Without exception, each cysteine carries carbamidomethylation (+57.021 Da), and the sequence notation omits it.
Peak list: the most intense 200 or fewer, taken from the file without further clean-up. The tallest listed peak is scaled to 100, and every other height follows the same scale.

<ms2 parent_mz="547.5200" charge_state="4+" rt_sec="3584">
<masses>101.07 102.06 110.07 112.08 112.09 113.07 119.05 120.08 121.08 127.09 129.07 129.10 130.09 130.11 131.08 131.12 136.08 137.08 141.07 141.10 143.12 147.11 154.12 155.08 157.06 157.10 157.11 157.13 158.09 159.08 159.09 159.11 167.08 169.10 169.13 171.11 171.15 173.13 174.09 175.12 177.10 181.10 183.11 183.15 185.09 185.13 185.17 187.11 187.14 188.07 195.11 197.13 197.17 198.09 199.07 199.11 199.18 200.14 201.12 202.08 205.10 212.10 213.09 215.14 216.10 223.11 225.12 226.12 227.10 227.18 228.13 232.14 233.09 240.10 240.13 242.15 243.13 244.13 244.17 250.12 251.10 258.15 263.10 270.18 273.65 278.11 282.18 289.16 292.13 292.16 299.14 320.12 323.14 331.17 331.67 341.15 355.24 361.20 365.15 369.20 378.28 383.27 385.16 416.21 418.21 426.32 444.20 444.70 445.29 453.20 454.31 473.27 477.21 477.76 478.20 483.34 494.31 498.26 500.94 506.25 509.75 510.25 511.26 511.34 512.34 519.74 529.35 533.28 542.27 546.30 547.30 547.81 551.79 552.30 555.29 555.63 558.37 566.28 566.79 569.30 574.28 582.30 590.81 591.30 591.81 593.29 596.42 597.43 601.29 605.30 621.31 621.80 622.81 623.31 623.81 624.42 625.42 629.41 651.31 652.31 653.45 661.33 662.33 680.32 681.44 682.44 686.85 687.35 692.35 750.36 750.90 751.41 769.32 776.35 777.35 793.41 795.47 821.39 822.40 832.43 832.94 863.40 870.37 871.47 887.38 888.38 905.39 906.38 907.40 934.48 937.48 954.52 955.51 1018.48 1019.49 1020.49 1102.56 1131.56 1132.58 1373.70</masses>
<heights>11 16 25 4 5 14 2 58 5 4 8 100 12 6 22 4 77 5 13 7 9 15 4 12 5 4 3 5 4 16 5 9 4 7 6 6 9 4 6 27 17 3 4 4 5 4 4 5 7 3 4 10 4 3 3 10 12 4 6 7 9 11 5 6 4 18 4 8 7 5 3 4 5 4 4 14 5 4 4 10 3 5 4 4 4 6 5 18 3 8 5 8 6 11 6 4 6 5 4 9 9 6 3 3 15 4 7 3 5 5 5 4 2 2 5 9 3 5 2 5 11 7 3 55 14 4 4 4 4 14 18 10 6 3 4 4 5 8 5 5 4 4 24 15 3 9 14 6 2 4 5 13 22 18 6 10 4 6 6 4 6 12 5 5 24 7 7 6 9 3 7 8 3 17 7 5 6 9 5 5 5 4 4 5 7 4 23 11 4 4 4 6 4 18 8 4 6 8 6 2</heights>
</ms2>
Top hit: GTN[+0.9840]SYYKLQLLEDDKENR (very high)
Mods: deamidation on N3; Elemental formula: C94H147N25O35; Precursor mass error: +0.8 ppm; From protein: Poly [ADP-ribose] polymerase 1 (PARP1, P09874); Position in protein: 565-582; Protein's organism: Homo sapiens; Order not fixed by the main ion series: G1-T2, N3-Y5, L8-Q9
Ion assignments:
101.07  imm. Q
102.06  imm. E
112.09  imm. R-17
131.08  a2
136.08  imm. Y
137.08  imm. Y isotope
141.07  b2-18
157.11  y1-18
158.09  y1-17
159.08  b2
175.12  y1
273.65  y4^2
289.16  y2
331.17  y5^2
331.67  y5^2 isotope
355.24  int(LQL)
418.21  y3
444.20  y7-18^2
444.70  y7-18^2 isotope
453.20  y7^2
500.94  y12^3
509.75  y8^2
510.25  y8^2 isotope
519.74  b9-18^2
555.29  y13^3
555.63  y13^3 isotope
566.28  y9^2
566.79  y9^2 isotope
621.31  y10-18^2
621.80  y10-17^2
661.33  y5
662.33  y5 isotope
686.85  y11^2
687.35  y11^2 isotope
750.90  y12^2
751.41  y12^2 isotope
776.35  y6
777.35  y6 isotope
821.39  b14^2
832.43  y13^2
832.94  y13^2 isotope
887.38  y7-18
888.38  y7-18 isotope
905.39  y7
1018.48  y8
1019.49  y8 isotope
1020.49  y8 2nd isotope
1131.56  y9

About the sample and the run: Origin (species): Homo sapiens. The sample: material: peripheral blood mononuclear cells; treatment: inflammatory stimulation; extract: nuclear proteins; method: Q Exactive LC-MS/MS. enzyme=trypsin. The method of fragmentation was HCD.